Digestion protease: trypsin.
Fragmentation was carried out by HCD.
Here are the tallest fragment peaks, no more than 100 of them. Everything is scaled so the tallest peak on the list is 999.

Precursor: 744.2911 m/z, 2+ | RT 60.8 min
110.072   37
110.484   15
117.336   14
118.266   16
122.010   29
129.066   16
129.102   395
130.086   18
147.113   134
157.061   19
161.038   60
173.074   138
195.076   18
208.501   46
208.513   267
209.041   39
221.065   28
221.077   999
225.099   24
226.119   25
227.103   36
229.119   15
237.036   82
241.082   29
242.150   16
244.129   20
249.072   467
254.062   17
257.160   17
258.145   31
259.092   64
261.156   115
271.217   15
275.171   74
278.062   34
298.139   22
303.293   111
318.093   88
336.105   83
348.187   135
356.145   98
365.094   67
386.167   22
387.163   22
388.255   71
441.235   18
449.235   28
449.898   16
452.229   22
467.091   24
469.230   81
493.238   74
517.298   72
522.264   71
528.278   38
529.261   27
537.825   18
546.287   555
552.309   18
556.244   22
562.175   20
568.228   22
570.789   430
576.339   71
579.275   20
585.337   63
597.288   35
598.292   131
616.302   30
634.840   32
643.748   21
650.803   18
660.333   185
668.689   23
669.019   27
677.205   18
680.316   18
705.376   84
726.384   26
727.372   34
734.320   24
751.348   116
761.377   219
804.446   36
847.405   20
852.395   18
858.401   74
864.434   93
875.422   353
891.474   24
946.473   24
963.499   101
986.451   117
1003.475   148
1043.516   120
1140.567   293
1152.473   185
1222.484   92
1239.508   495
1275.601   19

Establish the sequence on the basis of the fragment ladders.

Precursor m/z 744.2911 at 2+ works out to 1486.568 Da neutral mass.

y series, C-terminal end first, starting from the mass of water plus a proton (19.018):
y1 147.113: +128.095 = K
y2 261.156: +114.043 = N
y3 348.187: +87.031 = S
y4 449.235: +101.048 = T
y5 546.287: +97.052 = P
y6 660.333: +114.046 = N
y7 761.377: +101.044 = T
y8 875.422: +114.045 = N
y9 1003.475: +128.053 = Q
y10 1152.473: +148.998 = C(+45.99)
y11 1239.508: +87.035 = S
Taking the last y ion from MH+ leaves 248.07 = a gap that may be C(+45.99) + V, or M(+15.99) + T (this step gives no order)

b series read N-terminus first; origin at a proton (1.007):
b2 249.072: +248.065 = a gap that may be C(+45.99) + V, or M(+15.99) + T (this step gives no order)
b3 336.105: +87.033 = S

Result: (248.065 Da)SC[+45.9877]QNTNPTSNK, incomplete where a mass is shown.

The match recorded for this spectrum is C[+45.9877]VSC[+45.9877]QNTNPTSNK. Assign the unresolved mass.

C[+45.9877]V accounts for the 248.065 gap (calc. 248.065).
The peptide's calculated mass is 1486.567 Da.

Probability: 0.99
Ion assignments: 147.11 [y1], 261.16 [y2], 348.19 [y3], 449.24 [y4], 546.29 [y5], 660.33 [y6], 761.38 [y7], 875.42 [y8], 1003.48 [y9], 1152.47 [y10], 1239.51 [y11], 249.07 [b2], 336.11 [b3], 129.10 [y1-H2O], 130.09 [y1-NH3], 244.13 [y2-NH3], 528.28 [y5-H2O], 529.26 [y5-NH3], 858.40 [y8-NH3], 986.45 [y9-NH3], 493.24 [y9-H2O^2], 568.23 [y10-NH3^2], 1222.48 [y11-NH3], 318.09 [b3-H2O], 467.09 [b4-H2O], 122.01 [a1], 221.08 [a2], 209.04 [SC[+45.9877]-CO internal], 237.04 [SC[+45.9877] internal], 278.06 [C[+45.9877]Q internal], 365.09 [SC[+45.9877]Q internal]
Likely interfering peptide: INHSNNAIVKPPEMTPQAAAK, 3+, precursor 744.39. Ions: 585.34 [y6], 751.35 [b7], 864.43 [b8], 963.50 [b9], 1043.52 [y10], 1140.57 [y11]